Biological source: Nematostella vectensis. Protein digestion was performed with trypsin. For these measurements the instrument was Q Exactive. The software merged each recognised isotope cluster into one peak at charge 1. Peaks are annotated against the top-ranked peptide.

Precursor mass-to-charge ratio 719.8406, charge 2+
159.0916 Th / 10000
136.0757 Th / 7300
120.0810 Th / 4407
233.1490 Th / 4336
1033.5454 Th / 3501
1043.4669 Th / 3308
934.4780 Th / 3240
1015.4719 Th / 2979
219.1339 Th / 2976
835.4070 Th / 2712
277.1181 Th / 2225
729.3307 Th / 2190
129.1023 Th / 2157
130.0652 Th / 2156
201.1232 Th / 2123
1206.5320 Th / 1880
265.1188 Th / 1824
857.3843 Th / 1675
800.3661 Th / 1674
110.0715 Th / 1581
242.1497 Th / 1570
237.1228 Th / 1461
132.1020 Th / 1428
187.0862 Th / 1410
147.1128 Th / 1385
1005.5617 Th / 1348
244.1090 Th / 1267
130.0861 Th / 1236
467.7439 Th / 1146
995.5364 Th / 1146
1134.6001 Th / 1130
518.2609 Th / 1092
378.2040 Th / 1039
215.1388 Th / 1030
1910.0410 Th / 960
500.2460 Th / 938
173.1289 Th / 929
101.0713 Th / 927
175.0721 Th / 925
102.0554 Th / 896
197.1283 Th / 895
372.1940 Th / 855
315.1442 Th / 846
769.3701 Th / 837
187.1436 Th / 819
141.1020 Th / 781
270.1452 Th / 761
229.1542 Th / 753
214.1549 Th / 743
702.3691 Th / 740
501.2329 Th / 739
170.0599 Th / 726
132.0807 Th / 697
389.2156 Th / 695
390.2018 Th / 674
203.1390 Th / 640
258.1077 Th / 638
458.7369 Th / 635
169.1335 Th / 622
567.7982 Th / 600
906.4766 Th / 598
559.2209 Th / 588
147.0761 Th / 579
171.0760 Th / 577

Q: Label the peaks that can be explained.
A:
m/z 132.1020: y1 +L
m/z 233.1490: y2 +T
m/z 559.2209: b5
m/z 729.3307: b7 +GI
m/z 800.3661: b8 +A
m/z 857.3843: b9 +G
m/z 1043.4669: b10 +W
m/z 1206.5320: b11 +Y
m/z 215.1388: y2-H2O
m/z 378.2040: y3-H2O
m/z 1015.4719: a10
m/z 242.1497: int(GIA)
m/z 315.1442: int(AGW)
m/z 110.0715: H immonium
m/z 136.0757: Y immonium
m/z 159.0916: W immonium

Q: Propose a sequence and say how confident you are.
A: {"GSNHYGIAGWYTL": "99%"}

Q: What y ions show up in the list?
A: y1 and y2.

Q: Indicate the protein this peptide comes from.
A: Malate dehydrogenase (NEMVEDRAFT_v1g202059, A7RTU3), residues 144 to 156.

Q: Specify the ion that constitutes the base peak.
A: The peak at m/z 159.0916 is W immonium: the immonium ion of tryptophan.